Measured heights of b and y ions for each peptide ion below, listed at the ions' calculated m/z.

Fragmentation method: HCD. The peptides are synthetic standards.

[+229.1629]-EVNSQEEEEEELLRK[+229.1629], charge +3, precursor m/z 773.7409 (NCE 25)
(376.276, 50) = y1
(444.297, 100) = y5++
(508.819, 50) = y6++
(573.340, 50) = y7++
(702.383, 50) = y9++
(931.471, 50) = y13++
(981.005, 50) = y14++
(1045.500, 50) = b7

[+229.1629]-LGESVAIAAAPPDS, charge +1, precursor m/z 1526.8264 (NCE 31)
(318.130, 7) = y3
(343.254, 7) = b1
(400.276, 2) = b2
(415.182, 38) = y4
(486.219, 1) = y5
(529.318, 14) = b3
(616.350, 17) = b4
(715.419, 36) = b5
(786.456, 76) = b6
(899.540, 71) = b7
(970.577, 71) = b8
(1041.614, 100) = b9
(1112.651, 96) = b10
(1209.704, 1) = b11

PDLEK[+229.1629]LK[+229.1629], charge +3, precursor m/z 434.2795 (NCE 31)
(213.087, 36) = b2
(326.171, 7) = b3
(376.276, 35) = y1
(406.739, 10) = b5++
(423.812, 36) = y3++
(455.214, 3) = b4
(463.281, 2) = b6++
(488.334, 46) = y4++
(489.360, 28) = y2
(544.876, 81) = y5++
(602.389, 100) = y6++

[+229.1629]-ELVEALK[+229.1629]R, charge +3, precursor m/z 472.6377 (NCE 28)
(175.119, 29) = y1
(266.692, 1) = y2++
(323.234, 2) = y3++
(358.753, 100) = y4++
(359.213, 9) = b1
(423.274, 1) = y5++
(472.297, 17) = b2
(529.350, 13) = y7++
(571.365, 15) = b3
(621.397, 27) = b7++
(700.408, 29) = b4
(771.445, 8) = b5
(884.529, 1) = b6

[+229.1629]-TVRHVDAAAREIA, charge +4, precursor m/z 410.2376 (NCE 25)
(241.820, 1) = b4+++
(293.697, 2) = b3++
(313.185, 53) = b6+++
(315.682, 1) = y6++
(336.864, 15) = b7+++
(360.543, 4) = b8+++
(362.227, 14) = b4++
(411.761, 5) = b5++
(436.256, 6) = b10+++
(469.274, 54) = b6++
(479.270, 100) = b11+++
(488.283, 7) = y4
(504.793, 52) = b7++
(516.965, 50) = b12+++
(540.312, 11) = b8++
(559.320, 32) = y5
(586.387, 2) = b3
(630.357, 12) = y6
(701.394, 8) = y7
(816.421, 2) = y8

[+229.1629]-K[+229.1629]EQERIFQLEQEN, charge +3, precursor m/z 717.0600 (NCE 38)
(133.061, 29) = y1
(262.103, 3) = y2
(294.218, 7) = b1++
(358.739, 14) = b2++
(390.162, 2) = y3
(422.768, 7) = b3++
(487.290, 11) = b4++
(565.340, 26) = b5++
(587.428, 8) = b1
(621.882, 9) = b6++
(695.416, 32) = b7++
(759.446, 100) = b8++
(815.988, 36) = b9++
(880.509, 76) = b10++
(944.538, 13) = b11++
(973.572, 4) = b4

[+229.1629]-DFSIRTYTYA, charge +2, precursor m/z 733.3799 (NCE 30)
(253.118, 56) = y2
(345.197, 100) = b1
(354.166, 11) = y3
(424.745, 52) = b5++
(475.269, 19) = b6++
(492.266, 15) = b2
(556.801, 19) = b7++
(561.285, 3) = y9++
(579.298, 24) = b3
(607.324, 60) = b8++
(688.856, 84) = b9++
(692.382, 25) = b4
(774.378, 8) = y6
(887.462, 6) = y7
(974.494, 11) = y8
(1121.563, 46) = y9
(1213.641, 4) = b8

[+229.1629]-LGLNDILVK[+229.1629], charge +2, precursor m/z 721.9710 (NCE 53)
(343.254, 86) = b1
(376.276, 60) = y1
(400.276, 89) = b2
(475.344, 22) = y2
(513.360, 22) = b3
(588.428, 11) = y3
(627.403, 19) = b4
(701.512, 2) = y4
(742.430, 100) = b5
(855.514, 5) = b6

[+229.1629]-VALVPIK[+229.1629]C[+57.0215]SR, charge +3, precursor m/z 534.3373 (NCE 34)
(175.119, 35) = y1
(262.151, 6) = y2
(329.239, 44) = b1
(400.276, 33) = b2
(422.182, 6) = y3
(495.292, 70) = y6++
(513.360, 100) = b3
(544.826, 24) = y7++
(590.415, 36) = b7++
(601.368, 24) = y8++
(612.428, 73) = b4
(636.887, 98) = y9++
(670.430, 15) = b8++
(713.946, 36) = b9++
(779.440, 8) = y4
(989.576, 42) = y6
(1088.645, 5) = y7

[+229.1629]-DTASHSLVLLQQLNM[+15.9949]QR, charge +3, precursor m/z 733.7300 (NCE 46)
(175.119, 9) = y1
(303.178, 5) = y2
(345.197, 8) = b1
(371.190, 31) = b5++
(414.706, 51) = b6++
(446.245, 13) = b2
(450.213, 1) = y3
(471.248, 6) = b7++
(517.282, 34) = b3
(520.782, 3) = b8++
(564.256, 2) = y4
(577.324, 4) = b9++
(604.314, 100) = b4
(677.340, 2) = y5
(805.398, 1) = y6
(828.405, 5) = b6
(941.489, 1) = b7